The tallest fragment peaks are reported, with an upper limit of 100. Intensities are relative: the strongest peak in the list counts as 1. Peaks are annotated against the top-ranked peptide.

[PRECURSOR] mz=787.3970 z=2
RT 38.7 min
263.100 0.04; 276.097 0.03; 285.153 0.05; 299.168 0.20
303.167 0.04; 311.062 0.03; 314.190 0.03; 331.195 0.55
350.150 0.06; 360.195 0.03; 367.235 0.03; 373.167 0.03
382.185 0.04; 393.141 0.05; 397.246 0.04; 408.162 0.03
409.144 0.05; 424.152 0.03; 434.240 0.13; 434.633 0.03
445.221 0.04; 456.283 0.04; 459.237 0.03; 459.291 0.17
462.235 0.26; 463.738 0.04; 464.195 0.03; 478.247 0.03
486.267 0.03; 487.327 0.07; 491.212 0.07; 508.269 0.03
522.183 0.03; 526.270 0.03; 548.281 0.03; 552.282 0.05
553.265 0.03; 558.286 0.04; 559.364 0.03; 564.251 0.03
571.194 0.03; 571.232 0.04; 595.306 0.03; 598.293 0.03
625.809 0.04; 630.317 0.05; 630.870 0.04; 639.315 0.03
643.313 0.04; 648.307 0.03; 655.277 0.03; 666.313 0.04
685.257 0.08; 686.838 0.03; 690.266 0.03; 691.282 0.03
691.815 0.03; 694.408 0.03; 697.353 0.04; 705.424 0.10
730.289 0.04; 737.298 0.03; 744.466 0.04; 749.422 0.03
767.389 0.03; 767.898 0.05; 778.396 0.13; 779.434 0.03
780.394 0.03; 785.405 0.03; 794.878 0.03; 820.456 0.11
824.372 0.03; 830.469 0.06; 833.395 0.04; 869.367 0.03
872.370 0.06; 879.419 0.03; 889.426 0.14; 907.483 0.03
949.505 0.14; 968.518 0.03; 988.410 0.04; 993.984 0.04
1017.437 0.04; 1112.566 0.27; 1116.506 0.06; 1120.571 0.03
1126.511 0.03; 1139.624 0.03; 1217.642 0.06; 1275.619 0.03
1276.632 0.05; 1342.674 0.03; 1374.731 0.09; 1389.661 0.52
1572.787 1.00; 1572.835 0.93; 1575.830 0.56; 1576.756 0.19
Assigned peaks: 299.168 b_3 | 331.195 y_3 | 434.240 a_4 | 459.291 y_4 | 462.235 b_4 | 491.212 EDFV internal | 548.281 y_9-NH3++ | 705.424 y_6 | 778.396 prec-H2O++ | 820.456 y_7 | 869.367 b_7 | 949.505 y_8 | 1112.566 y_9 | 1275.619 y_10 | 1276.632 y_10 M+1 | 1389.661 y_11
Sequence: AINYYEDFVKPSK
Certainty: confident
Chemical formula: C74H108N16O22
Calculated mass: 1572.7824 Da
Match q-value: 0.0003
Source protein: Lysine--tRNA ligase (lysS, B8GXH3)
Protein positions: 450-462
Species: Caulobacter vibrioides
Order taken from the database: A1-I2, F8-V9, P11-K13

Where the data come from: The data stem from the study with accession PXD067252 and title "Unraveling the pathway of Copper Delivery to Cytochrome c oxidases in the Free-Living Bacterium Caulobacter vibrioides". Taxon: Caulobacter vibrioides NA1000. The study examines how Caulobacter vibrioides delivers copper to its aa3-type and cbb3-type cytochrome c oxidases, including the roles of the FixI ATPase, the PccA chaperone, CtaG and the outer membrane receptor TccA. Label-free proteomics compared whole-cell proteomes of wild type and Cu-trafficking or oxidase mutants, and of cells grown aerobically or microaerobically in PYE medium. Experimental condition: strain: NA1000; material: whole cells. Proteolytic enzyme: trypsin. The peptides were measured on timsTOF Pro.